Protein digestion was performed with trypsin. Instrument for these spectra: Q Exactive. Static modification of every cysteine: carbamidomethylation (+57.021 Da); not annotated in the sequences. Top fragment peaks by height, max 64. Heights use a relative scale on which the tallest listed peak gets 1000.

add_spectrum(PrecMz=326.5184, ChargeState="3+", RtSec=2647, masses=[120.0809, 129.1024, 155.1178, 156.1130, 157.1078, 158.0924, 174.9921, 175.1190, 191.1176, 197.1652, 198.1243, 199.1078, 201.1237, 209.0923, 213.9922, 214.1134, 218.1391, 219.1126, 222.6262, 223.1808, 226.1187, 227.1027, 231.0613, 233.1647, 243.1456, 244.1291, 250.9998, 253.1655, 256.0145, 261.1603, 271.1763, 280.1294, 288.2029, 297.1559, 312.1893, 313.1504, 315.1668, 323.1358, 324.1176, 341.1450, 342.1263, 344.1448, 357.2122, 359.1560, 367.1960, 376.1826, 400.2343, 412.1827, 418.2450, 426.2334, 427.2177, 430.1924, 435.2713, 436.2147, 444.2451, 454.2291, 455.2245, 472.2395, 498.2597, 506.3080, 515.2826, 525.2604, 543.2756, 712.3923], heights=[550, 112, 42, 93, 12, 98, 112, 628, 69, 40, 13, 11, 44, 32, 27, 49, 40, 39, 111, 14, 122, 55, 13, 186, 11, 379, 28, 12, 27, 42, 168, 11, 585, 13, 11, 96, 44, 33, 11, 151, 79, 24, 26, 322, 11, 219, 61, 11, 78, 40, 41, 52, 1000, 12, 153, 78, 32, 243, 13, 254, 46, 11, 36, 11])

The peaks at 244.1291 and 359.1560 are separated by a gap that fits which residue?
The spacing comes out at 115.0269. That corresponds to aspartate (D), residue mass 115.0269.

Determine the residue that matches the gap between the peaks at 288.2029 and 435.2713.
The difference is 147.0684, which corresponds to phenylalanine (F), residue mass 147.0684.

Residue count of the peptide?
The peptide has 8 residues.

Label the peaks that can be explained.
Imm-F (120.08), y1-18 (157.11), y1-17 (158.09), y1 (175.12), int(AF-28) (191.12), y3^2 (218.14), int(AF) (219.11), b2-18 (226.12), b2-17 (227.10), int(DD) (231.06), int(FL-28) (233.16), b2 (244.13), int(FL) (261.16), y2-17 (271.18), y2 (288.20), b3-18 (341.15), b3-17 (342.13), int(DDI) (344.14), b3 (359.16), y3-17 (418.25), y3 (435.27), a4 (444.25), b4-18 (454.23), b4-18 M+1 (455.22), b4 (472.24), y4 (506.31), a5 (515.28), b5 (543.28)

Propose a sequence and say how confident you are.
KDDIAFLR (confident, 99%)

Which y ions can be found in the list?
y1, y2, y3 and y4.

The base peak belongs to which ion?
Peak m/z 435.2713 -> y3: the last 3 residues (FLR), charge 1+.